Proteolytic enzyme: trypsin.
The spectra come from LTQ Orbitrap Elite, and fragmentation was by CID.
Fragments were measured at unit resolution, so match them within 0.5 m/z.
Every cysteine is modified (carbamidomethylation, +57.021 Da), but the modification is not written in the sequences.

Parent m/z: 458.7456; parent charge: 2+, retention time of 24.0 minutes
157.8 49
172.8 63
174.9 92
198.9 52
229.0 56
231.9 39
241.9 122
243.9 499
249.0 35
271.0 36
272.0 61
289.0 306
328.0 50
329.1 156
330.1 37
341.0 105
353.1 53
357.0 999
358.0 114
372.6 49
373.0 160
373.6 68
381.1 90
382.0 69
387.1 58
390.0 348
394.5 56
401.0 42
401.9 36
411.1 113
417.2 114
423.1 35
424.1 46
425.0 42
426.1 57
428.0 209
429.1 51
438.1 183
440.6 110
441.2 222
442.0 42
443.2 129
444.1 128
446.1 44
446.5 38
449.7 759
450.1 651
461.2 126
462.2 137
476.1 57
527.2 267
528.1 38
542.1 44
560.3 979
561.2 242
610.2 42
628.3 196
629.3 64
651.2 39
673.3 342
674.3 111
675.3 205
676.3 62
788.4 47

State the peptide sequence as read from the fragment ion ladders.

For precursor m/z 458.7456 and charge 2+: neutral mass 915.477 Da.

y series read C-terminus first; origin at water plus a proton (19.018):
y1 174.9: +155.9 = R
y? 289.0: +114.1 = perhaps N, or G + G
y? 390.0: +101.0 = T
y? 461.2: +71.2 = A
y? 560.3: +99.1 = V
y? 673.3: +113.0 = L/I
Beyond the last y ion, up to the whole peptide (MH+): 243.2 = maybe D + K/Q, or E + N, or G + W, or R + S; order not shown

b-ion series, N-terminus onward, starting at 1.007 (a proton):
b2 172.8: +171.8 = maybe A + T, or D + G; order not shown
b3 243.9: +71.1 = A
b4 357.0: +113.1 = L/I
b6 527.2: +170.2 = maybe A + V, or G + L/I; order not shown
b7 628.3: +101.1 = T
MH+ - H2O - last b ion: 270.2 = maybe N + R; order not shown

From these steps alone: (171.8 Da)ALVAT(114.1 Da)R. Any L could be I.

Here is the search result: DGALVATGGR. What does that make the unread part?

171.8: DG, 172.048 by calculation
114.1: GG, 114.043 by calculation
Whole peptide: calculated 915.477 Da, measured 915.477.

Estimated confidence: 99%
Peak labels:
172.8  b2
174.9  y1
243.9  b3
271.0  y3-H2O
289.0  y3
329.1  a4
357.0  b4
358.0  b4 M+1
373.0  y4-NH3 or y8²⁺
390.0  y4
438.1  b5-H2O
443.2  y5-H2O
449.7  parent-H2O²⁺
461.2  y5
527.2  b6
528.1  b6 M+1
542.1  y6-H2O
560.3  y6
561.2  y6 M+1
610.2  b7-H2O
628.3  b7
629.3  b7 M+1
673.3  y7
674.3  y7 M+1